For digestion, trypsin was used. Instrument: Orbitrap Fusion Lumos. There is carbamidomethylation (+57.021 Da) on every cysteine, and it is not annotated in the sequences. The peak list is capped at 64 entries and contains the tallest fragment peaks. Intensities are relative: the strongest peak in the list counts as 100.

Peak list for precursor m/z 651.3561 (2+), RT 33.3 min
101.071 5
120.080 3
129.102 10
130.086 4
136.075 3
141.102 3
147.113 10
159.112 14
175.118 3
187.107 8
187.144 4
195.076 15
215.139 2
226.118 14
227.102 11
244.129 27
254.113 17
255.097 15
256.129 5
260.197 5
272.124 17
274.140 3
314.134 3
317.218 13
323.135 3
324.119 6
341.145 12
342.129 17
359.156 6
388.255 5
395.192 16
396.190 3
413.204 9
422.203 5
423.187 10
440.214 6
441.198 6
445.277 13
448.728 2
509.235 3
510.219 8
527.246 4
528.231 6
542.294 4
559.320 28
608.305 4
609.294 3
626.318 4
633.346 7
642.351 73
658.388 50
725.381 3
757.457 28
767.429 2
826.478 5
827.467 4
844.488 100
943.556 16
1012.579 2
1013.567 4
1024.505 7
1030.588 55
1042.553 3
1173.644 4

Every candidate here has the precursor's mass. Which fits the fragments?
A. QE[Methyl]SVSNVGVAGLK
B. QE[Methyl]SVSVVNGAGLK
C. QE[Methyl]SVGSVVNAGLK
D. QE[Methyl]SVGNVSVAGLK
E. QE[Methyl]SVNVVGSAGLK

Answer: B
Series b and y, matched ions: 11 for A, 14 for B, 10 for C, 10 for D and 10 for E.

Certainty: fairly confident
Fragment annotation:
101.071  a1
129.102  y1-H2O
130.086  y1-NH3
147.113  y1
159.112  internal-SV-CO
187.107  internal-SV
244.129  a2
254.113  b2-H2O
255.097  b2-NH3
256.129  internal-SVS-H2O
260.197  y2
272.124  b2
274.140  internal-SVS
317.218  y3
341.145  b3-H2O
342.129  b3-NH3
359.156  b3
388.255  y4
440.214  b4-H2O
441.198  b4-NH3
445.277  y5
527.246  b5-H2O
528.231  b5-NH3
542.294  y6-NH3
559.320  y6
626.318  b6-H2O
642.351  p-H2O++
658.388  y7
725.381  b7-H2O
757.457  y8
826.478  y9-H2O
827.467  y9-NH3
844.488  y9
943.556  y10
1012.579  y11-H2O
1013.567  y11-NH3
1024.505  b11-H2O
1030.588  y11
1173.644  y12